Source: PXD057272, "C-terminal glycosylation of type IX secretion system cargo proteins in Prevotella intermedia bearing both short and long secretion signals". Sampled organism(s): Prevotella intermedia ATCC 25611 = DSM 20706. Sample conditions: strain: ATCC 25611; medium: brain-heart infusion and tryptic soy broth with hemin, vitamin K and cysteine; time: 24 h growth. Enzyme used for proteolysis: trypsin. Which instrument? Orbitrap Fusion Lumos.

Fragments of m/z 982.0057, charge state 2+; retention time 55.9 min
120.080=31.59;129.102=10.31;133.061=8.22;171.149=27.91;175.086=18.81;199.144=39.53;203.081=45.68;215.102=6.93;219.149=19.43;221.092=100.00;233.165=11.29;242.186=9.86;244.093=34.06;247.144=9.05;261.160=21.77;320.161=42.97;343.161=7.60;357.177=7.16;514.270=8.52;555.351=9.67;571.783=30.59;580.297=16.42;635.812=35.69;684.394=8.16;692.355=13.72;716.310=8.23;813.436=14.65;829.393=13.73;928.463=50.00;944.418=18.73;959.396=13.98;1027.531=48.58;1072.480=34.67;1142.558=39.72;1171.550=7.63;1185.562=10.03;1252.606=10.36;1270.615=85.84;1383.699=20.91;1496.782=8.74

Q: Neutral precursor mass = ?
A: Using (m/z − 1.00728) × 2, the mass is 1961.997 Da.

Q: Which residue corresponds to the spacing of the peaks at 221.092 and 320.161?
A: For a gap of 99.069, the match is valine (V), with residue mass 99.068.

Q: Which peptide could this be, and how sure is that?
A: VVIKDEEDVDQILFVW(ox) [0.90]

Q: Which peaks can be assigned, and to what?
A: 221.092 -> y1; 320.161 -> y2; 199.144 -> b2; 555.351 -> b5; 684.394 -> b6; 813.436 -> b7; 928.463 -> b8; 1027.531 -> b9; 514.270 -> b9²⁺; 1142.558 -> b10; 571.783 -> b10²⁺; 1270.615 -> b11; 635.812 -> b11²⁺; 1383.699 -> b12; 692.355 -> b12²⁺; 1496.782 -> b13; 203.081 -> y1-H2O; 1252.606 -> b11-H2O; 171.149 -> a2; 215.102 -> int DV; 219.149 -> int FV-CO; 233.165 -> int LF-CO; 242.186 -> int IK; 244.093 -> int DQ; 247.144 -> int FV; 261.160 -> int LF; 343.161 -> int VDQ; 357.177 -> int DQI; 120.080 -> imm F

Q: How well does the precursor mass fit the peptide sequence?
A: The m/z should be 982.0066 in theory, so the error is -0.9 ppm.